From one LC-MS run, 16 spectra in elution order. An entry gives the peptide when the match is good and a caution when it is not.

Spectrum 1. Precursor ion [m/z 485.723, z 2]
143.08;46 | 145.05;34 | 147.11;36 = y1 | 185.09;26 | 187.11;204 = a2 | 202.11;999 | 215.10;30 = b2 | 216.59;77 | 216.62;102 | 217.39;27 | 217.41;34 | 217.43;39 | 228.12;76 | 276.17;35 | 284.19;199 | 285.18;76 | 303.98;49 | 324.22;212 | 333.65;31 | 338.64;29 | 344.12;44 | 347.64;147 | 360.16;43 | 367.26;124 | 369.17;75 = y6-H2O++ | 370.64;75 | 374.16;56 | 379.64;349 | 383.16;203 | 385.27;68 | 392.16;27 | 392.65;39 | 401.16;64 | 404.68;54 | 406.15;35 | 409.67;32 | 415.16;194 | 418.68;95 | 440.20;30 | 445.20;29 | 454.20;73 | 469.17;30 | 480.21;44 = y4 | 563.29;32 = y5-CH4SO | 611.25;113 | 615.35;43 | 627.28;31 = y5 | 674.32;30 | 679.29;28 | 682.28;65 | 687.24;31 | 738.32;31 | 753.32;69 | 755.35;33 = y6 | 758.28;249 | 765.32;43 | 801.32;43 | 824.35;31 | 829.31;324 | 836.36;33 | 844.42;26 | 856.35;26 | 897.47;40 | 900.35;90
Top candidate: DVQFDAM(ox)K via the M+1 peak (low, 60%)
Precursor neutral mass: 969.431 Da (M+1 peak)

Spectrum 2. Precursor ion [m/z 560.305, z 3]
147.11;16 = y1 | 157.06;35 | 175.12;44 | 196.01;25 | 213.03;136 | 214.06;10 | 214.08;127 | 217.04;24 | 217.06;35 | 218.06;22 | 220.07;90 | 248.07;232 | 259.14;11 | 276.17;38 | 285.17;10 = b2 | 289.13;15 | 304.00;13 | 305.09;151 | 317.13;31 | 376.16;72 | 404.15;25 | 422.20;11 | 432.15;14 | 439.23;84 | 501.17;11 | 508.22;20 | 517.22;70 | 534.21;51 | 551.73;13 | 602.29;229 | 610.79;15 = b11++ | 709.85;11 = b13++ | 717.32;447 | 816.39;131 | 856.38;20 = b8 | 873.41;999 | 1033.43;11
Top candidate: RQPGSSQDQVHVVLK via the M+1 peak (moderate, 65%)
Precursor neutral mass: 1677.893 Da (M+1 peak)

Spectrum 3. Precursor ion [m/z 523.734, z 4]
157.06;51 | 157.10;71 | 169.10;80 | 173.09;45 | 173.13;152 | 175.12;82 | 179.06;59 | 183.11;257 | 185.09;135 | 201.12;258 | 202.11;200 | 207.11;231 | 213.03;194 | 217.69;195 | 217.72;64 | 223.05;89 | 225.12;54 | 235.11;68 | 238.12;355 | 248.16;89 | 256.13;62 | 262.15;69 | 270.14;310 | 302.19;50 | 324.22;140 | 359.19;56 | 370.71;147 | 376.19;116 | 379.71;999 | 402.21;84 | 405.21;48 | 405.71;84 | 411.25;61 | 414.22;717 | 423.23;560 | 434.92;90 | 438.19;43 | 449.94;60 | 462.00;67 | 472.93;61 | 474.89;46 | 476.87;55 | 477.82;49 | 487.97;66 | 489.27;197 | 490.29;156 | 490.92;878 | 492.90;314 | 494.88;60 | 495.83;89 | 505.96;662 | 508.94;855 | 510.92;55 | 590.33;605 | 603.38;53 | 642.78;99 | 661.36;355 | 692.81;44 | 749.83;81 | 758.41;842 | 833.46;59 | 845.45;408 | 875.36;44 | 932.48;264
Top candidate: unidentified
Precursor neutral mass: 2090.907 Da

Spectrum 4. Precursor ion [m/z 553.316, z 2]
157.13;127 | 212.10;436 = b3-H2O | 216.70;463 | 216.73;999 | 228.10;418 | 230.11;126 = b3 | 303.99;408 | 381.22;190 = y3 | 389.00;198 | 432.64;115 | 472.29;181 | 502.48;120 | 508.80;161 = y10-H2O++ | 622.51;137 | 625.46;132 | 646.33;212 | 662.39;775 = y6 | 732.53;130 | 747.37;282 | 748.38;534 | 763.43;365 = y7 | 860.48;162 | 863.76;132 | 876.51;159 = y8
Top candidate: ASALTPAIYAK (high, 90%)
Formula: C51H84N12O15 | Explained intensity: 32% | Protein match: Creatine kinase S-type, mitochondrial (ckmt2a, A0A2R9YJH5) | Organism: Danio rerio | Precursor neutral mass: 1104.617 Da

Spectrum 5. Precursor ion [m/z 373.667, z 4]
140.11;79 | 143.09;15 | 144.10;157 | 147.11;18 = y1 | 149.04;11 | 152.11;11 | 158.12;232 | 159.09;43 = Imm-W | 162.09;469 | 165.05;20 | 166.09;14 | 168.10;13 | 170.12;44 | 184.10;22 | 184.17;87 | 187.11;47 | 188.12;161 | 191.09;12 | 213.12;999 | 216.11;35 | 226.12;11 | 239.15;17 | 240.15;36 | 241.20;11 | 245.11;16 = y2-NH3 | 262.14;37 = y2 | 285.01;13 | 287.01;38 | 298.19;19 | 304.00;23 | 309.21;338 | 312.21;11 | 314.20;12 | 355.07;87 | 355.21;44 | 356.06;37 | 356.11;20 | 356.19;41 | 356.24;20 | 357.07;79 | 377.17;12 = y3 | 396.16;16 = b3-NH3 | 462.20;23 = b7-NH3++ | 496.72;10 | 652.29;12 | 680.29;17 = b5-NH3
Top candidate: QFHFHWGSSDDK via the M+1 peak (low, 50%)
Precursor neutral mass: 1490.639 Da (M+1 peak)

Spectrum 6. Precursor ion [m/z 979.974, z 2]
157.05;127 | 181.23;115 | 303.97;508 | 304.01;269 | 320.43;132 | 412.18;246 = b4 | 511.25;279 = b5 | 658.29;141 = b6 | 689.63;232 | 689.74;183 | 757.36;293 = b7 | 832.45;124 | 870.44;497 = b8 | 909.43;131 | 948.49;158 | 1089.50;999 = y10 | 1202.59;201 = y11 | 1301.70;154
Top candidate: PGQEVM(ox)VIPSLSDEEANK (high, 90%)
Formula: C82H135N21O32S | Explained intensity: 55% | Protein match: Peroxiredoxin-6 (prdx6, Q6PBK9) | Organism: Danio rerio | Precursor neutral mass: 1957.933 Da

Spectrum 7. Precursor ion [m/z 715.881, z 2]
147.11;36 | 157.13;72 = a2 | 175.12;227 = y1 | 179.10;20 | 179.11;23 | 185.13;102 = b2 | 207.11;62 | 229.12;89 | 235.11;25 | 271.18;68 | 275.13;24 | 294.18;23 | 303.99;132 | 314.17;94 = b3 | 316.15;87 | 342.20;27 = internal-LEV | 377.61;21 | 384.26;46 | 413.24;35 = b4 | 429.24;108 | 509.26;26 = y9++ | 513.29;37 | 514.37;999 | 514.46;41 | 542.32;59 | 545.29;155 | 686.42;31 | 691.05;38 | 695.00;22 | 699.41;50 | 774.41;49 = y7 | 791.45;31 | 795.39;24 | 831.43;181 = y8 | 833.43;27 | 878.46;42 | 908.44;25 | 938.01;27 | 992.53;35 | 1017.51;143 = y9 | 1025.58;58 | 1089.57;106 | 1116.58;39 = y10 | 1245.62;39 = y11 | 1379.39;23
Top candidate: ALEVWGSQEALAR via the M+1 peak (high, 90%)
Formula: C63H100N18O20 | Explained intensity: 28% | Protein match: Proton-coupled zinc antiporter SLC30A9, mitochondrial (slc30a9, Q5PQZ3) | Organism: Danio rerio | Precursor neutral mass: 1429.747 Da (M+1 peak)

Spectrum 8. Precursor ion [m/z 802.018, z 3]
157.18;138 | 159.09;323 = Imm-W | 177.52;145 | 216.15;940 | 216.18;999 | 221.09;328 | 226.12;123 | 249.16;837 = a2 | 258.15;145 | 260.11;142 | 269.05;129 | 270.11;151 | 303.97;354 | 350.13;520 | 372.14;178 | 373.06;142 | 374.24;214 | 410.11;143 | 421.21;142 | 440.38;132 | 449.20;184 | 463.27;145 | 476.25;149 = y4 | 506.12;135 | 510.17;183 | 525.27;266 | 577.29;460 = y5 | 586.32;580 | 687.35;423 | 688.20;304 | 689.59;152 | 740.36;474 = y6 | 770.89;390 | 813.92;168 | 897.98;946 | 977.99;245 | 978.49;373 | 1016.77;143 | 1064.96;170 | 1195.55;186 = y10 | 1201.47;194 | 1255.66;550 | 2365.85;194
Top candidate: YIPEGLQC(cam)SC(cam)GPDWYTTNNK via the M+1 peak (low, 60%)
Precursor neutral mass: 2403.032 Da (M+1 peak)

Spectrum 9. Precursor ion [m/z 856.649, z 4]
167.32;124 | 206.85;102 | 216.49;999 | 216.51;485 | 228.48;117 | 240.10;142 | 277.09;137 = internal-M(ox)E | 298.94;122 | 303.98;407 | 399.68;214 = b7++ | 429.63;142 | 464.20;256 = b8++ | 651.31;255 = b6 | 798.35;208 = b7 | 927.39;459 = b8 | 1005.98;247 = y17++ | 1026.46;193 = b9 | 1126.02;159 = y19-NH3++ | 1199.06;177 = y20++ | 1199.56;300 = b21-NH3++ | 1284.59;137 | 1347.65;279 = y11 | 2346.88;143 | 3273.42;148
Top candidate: HELAEAM(ox)EVEQEGLVEHQPLEQDDLNFEK via the M+1 peak (low, 60%)
Precursor neutral mass: 3422.567 Da (M+1 peak)

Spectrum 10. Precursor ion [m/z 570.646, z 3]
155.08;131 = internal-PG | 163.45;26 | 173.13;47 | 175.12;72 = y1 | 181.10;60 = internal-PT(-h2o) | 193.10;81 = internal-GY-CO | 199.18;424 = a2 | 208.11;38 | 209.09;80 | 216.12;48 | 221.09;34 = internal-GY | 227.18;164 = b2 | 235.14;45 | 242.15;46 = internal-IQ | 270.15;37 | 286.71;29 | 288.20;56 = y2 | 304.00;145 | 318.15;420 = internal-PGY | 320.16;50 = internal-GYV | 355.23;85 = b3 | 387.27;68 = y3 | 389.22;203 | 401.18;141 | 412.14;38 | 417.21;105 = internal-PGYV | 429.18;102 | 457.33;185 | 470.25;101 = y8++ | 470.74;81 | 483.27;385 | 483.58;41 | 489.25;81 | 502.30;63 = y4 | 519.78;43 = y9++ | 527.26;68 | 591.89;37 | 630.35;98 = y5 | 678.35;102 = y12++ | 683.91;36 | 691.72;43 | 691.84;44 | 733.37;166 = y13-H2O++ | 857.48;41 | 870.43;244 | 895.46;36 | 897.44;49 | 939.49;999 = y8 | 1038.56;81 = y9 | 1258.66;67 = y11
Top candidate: LIQPGYVPT(-h2o)EQDVLR (low, 55%) / LIQPGYVPTE(-h2o)QDVLR (very low, 35%)
Same sequence; the site is what is uncertain.
Protein match: Guanine nucleotide-binding protein (G protein), alpha transducing activity polypeptide 1 (gnat1, Q90WX6) | Organism: Danio rerio | Precursor neutral mass: 1708.916 Da

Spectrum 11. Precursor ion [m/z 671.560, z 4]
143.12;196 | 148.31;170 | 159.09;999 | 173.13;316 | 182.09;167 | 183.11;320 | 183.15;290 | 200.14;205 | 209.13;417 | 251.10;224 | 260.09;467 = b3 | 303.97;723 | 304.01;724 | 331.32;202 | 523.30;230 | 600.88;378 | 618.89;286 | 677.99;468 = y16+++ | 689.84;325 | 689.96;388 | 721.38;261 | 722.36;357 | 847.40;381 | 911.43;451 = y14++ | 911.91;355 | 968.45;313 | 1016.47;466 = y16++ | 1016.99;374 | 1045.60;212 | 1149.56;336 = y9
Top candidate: SDGLYDPLEYENHPELYTSHFR via the M+1 peak (low, 60%)
Precursor neutral mass: 2682.211 Da (M+1 peak)

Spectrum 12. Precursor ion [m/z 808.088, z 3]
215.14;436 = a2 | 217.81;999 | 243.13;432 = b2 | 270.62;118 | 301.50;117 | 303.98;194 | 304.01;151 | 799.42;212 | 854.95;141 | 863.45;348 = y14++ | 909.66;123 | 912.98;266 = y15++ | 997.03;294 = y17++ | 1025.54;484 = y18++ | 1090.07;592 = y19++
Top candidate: LEEGPAVQAVLTREEGLQYYR via the M+1 peak (high, 90%)
Formula: C107H169N29O35 | Explained intensity: 58% | Protein match: Pyruvate dehydrogenase E1 subunit alpha 1a isoform X1 (pdha1a, A0AC58JI97) | Organism: Danio rerio | Precursor neutral mass: 2421.242 Da (M+1 peak)

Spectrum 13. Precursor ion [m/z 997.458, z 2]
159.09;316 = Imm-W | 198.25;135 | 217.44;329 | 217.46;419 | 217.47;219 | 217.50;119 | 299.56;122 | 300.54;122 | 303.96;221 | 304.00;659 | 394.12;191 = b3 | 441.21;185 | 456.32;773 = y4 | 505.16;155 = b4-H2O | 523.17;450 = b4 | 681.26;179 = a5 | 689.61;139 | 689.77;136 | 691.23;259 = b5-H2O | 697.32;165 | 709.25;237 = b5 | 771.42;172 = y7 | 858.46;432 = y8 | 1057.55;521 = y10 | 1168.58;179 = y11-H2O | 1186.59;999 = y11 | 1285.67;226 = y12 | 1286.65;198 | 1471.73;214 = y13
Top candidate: EIC(triox)EWVEAQSAEDPLVK (high, 85%)
Formula: C85H132N20O33S | Explained intensity: 63% | Protein match: Guanine nucleotide-binding protein subunit gamma (gngt2a, Q6PBR4) | Organism: Danio rerio | Precursor neutral mass: 1992.901 Da

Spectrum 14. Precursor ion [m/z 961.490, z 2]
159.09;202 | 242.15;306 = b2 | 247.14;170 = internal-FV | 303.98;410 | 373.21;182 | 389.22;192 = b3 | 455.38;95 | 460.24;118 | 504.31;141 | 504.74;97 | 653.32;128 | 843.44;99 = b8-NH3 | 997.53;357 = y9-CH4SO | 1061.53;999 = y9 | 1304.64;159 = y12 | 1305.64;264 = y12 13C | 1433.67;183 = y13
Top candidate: LQFVESGVPEALSEM(ox)IR via the M+1 peak (high, 90%)
Formula: C84H137N21O28S | Explained intensity: 67% | Protein match: Rap1 GTPase-GDP dissociation stimulator 1-B (si:dkey-191g9.5, A0ACD6B6S8) | Organism: Danio rerio | Precursor neutral mass: 1920.965 Da (M+1 peak)

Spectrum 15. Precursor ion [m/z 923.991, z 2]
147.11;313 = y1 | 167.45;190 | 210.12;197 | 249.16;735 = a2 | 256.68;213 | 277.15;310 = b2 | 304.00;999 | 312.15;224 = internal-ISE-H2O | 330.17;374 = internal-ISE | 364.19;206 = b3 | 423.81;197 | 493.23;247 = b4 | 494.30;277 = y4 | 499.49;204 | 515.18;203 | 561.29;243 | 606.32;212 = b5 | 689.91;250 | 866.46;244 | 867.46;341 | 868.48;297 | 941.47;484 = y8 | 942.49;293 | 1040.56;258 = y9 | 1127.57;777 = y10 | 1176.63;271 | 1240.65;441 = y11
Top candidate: YISELLSVNSM(ox)VFTVK via the M+1 peak (very high, 99%)
Formula: C84H136N18O26S | Explained intensity: 54% | Protein match: Cadherin-related family member 5 isoform X1 (cdhr5-rs, A0A8M9Q131) | Organism: Danio rerio | Precursor neutral mass: 1845.967 Da (M+1 peak)

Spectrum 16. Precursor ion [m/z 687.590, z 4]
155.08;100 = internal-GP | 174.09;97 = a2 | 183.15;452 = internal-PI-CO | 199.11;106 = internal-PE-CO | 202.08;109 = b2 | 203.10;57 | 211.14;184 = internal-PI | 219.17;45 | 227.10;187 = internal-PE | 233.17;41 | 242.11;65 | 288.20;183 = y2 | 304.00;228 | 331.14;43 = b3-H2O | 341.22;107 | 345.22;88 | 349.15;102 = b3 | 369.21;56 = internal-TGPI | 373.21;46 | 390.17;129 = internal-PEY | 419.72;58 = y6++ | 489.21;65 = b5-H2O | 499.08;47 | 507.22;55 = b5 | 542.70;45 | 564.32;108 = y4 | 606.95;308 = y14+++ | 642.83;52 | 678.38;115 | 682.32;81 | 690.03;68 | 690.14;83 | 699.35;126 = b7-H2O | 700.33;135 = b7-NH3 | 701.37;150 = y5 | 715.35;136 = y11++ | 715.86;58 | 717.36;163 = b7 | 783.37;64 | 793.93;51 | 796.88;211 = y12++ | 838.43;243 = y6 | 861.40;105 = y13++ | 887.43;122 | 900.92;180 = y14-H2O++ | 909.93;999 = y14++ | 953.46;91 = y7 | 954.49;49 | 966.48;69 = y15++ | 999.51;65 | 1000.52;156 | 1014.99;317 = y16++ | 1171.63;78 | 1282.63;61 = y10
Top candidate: NSFTGPIPLPEYFETVDHHFELR via the M+2 peak (very high, 99%)
Formula: C128H181N31O37 | Explained intensity: 75% | Protein match: Protein PTHB1 isoform X1 (bbs9, A0A8M3AT49) | Organism: Danio rerio | Precursor neutral mass: 2746.331 Da (M+2 peak)

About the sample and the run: The sample analysed here came from Danio rerio. Digestion was done with trypsin. These are HCD spectra acquired on Q Exactive HF.